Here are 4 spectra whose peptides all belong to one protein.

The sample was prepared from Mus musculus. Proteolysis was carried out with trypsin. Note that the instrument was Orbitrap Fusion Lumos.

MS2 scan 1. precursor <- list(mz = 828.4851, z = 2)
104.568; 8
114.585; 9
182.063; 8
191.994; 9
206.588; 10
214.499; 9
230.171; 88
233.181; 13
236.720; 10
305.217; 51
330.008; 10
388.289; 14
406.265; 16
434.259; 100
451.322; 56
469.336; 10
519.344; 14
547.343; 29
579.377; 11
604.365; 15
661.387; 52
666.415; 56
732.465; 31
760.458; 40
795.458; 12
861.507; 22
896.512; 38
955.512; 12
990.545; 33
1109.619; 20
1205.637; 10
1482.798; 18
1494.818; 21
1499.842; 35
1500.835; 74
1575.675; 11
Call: (+304.21)-EIGGVTESQK(+304.21)
P(correct): 0.90
Peaks accounted for: {"305.217": "cleaved tag", "406.265": "a1", "434.259": "b1", "451.322": "y1", "519.344": "a2", "547.343": "b2", "579.377": "y2", "604.365": "b3", "661.387": "b4", "666.415": "y3", "732.465": "a5", "760.458": "b5", "795.458": "y4", "861.507": "b6", "896.512": "y5", "990.545": "b7", "1109.619": "y8", "1205.637": "b9"}

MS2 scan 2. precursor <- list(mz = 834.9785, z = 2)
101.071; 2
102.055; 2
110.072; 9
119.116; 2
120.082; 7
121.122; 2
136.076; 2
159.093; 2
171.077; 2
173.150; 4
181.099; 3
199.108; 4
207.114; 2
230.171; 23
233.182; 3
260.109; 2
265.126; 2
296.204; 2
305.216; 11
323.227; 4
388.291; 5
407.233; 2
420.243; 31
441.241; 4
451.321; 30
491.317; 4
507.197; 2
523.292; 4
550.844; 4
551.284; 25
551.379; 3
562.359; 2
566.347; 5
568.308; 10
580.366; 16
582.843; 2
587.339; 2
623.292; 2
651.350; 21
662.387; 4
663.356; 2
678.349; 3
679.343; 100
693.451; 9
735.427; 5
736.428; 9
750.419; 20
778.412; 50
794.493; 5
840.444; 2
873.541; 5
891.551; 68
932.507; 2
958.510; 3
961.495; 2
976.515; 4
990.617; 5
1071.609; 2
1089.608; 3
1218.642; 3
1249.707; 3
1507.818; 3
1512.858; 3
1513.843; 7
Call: (+304.21)-DMQVPTIEK(+304.21)
P(correct): 0.99
Peaks accounted for: {"101.071": "Imm-Q", "102.055": "Imm-E", "181.099": "int. PT-18", "199.108": "int. PT", "260.109": "int. MQ", "305.216": "cleaved tag", "420.243": "b1", "451.321": "y1", "523.292": "a2", "551.284": "b2", "562.359": "y2-18", "580.366": "y2", "651.350": "a3", "679.343": "b3", "693.451": "y3", "750.419": "a4", "778.412": "b4", "794.493": "y4", "873.541": "y5-18", "891.551": "y5", "958.510": "b6-18", "976.515": "b6", "990.617": "y6", "1218.642": "b8"}

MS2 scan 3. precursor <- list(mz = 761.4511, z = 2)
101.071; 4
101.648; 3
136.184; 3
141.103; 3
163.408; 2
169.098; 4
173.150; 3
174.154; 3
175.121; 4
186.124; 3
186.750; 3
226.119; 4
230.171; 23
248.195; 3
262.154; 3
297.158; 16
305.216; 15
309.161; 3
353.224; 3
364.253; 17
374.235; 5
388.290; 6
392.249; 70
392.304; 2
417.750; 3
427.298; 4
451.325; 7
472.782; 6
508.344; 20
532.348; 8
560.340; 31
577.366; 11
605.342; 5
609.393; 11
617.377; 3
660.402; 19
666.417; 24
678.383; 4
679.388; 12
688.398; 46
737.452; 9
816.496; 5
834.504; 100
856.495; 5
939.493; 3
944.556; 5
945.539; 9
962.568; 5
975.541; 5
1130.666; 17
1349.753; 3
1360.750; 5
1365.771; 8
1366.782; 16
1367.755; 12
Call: (+304.21)-SPAQPAGTGK(+304.21)
P(correct): 0.99
Peaks accounted for: {"101.071": "Imm-Q", "141.103": "int. PA-28", "169.098": "int. PA", "226.119": "int. QP", "297.158": "int. PAQ", "305.216": "cleaved tag", "364.253": "a1", "392.249": "b1", "417.750": "y6(2+)", "451.325": "y1", "472.782": "y7-18(2+)", "508.344": "y2", "532.348": "a3", "560.340": "b3", "609.393": "y3", "660.402": "a4", "666.417": "y4", "688.398": "b4", "737.452": "y5", "816.496": "y6-18", "834.504": "y6", "856.495": "b6", "944.556": "y7-18", "945.539": "y7-17", "962.568": "y7", "1130.666": "y9"}

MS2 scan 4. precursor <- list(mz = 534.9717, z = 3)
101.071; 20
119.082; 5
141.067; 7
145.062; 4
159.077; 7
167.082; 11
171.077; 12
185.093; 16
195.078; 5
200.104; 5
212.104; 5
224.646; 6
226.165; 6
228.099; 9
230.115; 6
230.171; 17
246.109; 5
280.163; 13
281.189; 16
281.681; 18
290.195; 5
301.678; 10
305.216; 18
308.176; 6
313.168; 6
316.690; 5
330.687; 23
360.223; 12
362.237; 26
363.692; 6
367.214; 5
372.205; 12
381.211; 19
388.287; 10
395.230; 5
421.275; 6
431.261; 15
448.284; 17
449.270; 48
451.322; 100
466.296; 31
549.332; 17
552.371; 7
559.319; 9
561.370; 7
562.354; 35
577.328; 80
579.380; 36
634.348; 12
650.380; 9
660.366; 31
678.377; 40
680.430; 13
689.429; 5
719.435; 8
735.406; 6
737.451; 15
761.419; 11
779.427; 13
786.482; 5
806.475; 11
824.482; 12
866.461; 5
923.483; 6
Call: (+304.21)-GSQTTSGTQK(+304.21)
P(correct): 0.99
Peaks accounted for: {"101.071": "Imm-Q", "141.067": "int. GT-18", "145.062": "int. SG", "159.077": "int. GT", "212.104": "int. QT-18", "226.165": "y1(2+)", "228.099": "int. TSG-18", "230.115": "int. QT", "246.109": "int. TSG", "281.681": "y2-17(2+)", "290.195": "y2(2+)", "305.216": "cleaved tag", "360.223": "y4-18(2+)", "362.237": "b1", "421.275": "a2", "431.261": "b2-18", "449.270": "b2", "451.322": "y1", "549.332": "a3", "559.319": "b3-18", "561.370": "y2-18", "562.354": "y2-17", "577.328": "b3", "579.380": "y2", "650.380": "a4", "660.366": "b4-18", "678.377": "b4", "680.430": "y3", "719.435": "y4-18", "737.451": "y4", "761.419": "b5-18", "779.427": "b5", "806.475": "y5-18", "824.482": "y5", "866.461": "b6", "923.483": "b7"}

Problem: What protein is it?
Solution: Protein piccolo (Pclo, Q9QYX7).